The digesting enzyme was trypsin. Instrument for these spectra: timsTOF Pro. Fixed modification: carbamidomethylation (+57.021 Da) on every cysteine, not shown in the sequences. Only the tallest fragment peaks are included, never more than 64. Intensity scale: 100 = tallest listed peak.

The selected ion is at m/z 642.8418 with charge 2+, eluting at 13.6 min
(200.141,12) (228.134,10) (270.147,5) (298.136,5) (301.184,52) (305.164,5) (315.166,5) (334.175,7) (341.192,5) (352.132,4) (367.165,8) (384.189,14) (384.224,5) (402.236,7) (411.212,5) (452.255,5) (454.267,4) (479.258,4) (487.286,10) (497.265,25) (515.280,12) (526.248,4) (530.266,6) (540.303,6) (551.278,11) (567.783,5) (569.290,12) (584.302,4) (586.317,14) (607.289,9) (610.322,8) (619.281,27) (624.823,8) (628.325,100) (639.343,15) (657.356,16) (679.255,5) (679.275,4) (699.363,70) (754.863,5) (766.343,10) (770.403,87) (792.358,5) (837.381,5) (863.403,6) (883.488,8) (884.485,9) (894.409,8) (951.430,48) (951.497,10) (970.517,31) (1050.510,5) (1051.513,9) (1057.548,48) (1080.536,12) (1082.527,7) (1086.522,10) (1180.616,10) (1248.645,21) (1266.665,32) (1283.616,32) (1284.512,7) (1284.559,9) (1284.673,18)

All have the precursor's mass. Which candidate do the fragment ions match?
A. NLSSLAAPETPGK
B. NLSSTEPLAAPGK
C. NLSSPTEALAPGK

(A)
The b and y ion matches total 13 for A, 6 for B and 6 for C.

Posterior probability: 99%
Peak annotations: 200.14: a2, 228.13: b2, 298.14: b3-NH3, 301.18: y3, 315.17: b3, 384.19: b4-H2O, 384.22: y4-H2O, 402.24: y4, 487.29: a5, 497.27: b5-H2O, 515.28: b5, 569.29: b6-NH3, 586.32: b6, 610.32: y6-H2O, 628.33: y6, 639.34: b7-H2O, 657.36: b7, 699.36: y7, 770.40: y8, 883.49: y9, 884.49: y9 M+1, 970.52: y10, 1057.55: y11, 1284.67: precursor
Probably co-isolated: AYVGGAFPSACGK [z=2] - 334.18: b3, 619.28: y6, 894.41: y9, 951.43: y10